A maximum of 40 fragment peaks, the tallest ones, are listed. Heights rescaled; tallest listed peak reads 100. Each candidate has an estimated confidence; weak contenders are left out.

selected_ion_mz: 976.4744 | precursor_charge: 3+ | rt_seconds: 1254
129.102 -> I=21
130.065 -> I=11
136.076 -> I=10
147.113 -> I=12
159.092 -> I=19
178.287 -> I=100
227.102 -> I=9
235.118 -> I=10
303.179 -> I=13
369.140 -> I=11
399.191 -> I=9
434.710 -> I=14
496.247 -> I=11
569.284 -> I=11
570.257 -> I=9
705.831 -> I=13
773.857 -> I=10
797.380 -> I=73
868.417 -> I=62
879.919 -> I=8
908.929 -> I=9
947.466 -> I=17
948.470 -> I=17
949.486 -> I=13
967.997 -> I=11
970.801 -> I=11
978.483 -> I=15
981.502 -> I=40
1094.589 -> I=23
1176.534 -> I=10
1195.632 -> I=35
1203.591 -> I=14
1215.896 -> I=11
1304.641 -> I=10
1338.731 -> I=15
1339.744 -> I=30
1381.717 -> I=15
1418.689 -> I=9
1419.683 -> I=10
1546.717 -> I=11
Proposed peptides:
- LNTAERYEPETNQWTLIAPMHEQR, fairly high
PTMs: none
Calculated monoisotopic mass: 2926.4032 Da
Precursor error: -0.6 ppm
Share of listed intensity explained: 53%
Bond coverage: 10 of 23
Residues the ladder does not order: L1-E10, N12-Q13, P19-M20, H21-E22, Q23-R24
What each peak is:
ion	m/z
Y immonium	136.076
W immonium	159.092
internal EP	227.102
y2	303.179
y6^2	399.191
y7^2	434.710
y4	569.284
internal PETNQ	570.257
b13^2	773.857
y6	797.380
y7	868.417
b15-NH3^2	908.929
precursor-NH3^3	970.801
y8	981.502
y9	1094.589
y10	1195.632
b10	1203.591
b11	1304.641
y11	1381.717
b13	1546.717

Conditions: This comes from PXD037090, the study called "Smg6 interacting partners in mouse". organism=Mus musculus. The study asks how the NMD endonuclease SMG6 acts in male germ cells and whether it links to the chromatoid body and the piRNA pathway. Testis lysates from adult mice were immunoprecipitated with anti-SMG6, anti-SMG7 or rabbit IgG control, and the bound proteins were identified by mass spectrometry. Sample details: material: chromatoid body from testis; genotype: control (Smg6 floxed, Ngn3-Cre negative); extract: DDX4 immunoprecipitation (chromatoid body isolation). Enzyme: trypsin. The instrument was LTQ Orbitrap Elite, and the fragmentation method was HCD.